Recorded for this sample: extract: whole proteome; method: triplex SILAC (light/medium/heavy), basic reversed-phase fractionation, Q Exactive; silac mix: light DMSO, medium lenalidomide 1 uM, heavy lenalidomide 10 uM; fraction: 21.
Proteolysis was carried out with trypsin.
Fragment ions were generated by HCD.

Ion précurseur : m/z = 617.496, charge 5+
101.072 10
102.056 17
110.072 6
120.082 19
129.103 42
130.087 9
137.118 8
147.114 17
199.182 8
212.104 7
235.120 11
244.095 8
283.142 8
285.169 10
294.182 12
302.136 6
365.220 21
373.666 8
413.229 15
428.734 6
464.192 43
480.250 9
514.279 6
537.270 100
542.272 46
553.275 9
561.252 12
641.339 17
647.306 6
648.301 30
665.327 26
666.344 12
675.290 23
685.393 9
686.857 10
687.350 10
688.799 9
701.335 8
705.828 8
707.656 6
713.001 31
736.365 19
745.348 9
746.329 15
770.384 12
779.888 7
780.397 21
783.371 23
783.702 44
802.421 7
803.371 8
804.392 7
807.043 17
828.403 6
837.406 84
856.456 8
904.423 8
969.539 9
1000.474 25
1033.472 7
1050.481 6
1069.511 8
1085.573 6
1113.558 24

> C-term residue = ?
Lysine, i.e. K.

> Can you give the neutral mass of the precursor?
3082.444 Da, from (m/z − 1.00728) × 5.

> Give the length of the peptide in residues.
It contains 26 residues.

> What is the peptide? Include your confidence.
RQQEVETELKMWDPHNDPNAQGDAFK (firm, 99%)

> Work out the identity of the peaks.
imm(Q) (101.072); imm(E) (102.056); imm(H) (110.072); imm(F) (120.082); y1-H2O+ (129.103); y1-NH3+ (130.087); y1+ (147.114); internal PN (212.104); internal PH (235.120); internal GDA (244.095); internal PNA (283.142); b2+ (285.169); y2+ (294.182); y3+ (365.220); b3+ (413.229); internal DPHN (464.192); y4+ (480.250); a4+ (514.279); y5+ (537.270); b4+ (542.272); internal KMWD (561.252); b5+ (641.339); y6-NH3+ (648.301); y6+ (665.327); internal PHNDPN (675.290); b11++ (686.857); y13++ (705.828); b17+++ (713.001); y7+ (736.365); b18+++ (745.348); b6+ (770.384); b12++ (779.888); b19+++ (783.371); b19+++ iso1 (783.702); b20+++ (807.043); b13-H2O++ (828.403); b13++ (837.406); b8+ (1000.474); b9+ (1113.558)

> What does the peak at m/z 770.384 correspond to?
That's b6+ at m/z 770.384, in other words the first 6 residues (RQQEVE), charge 1+.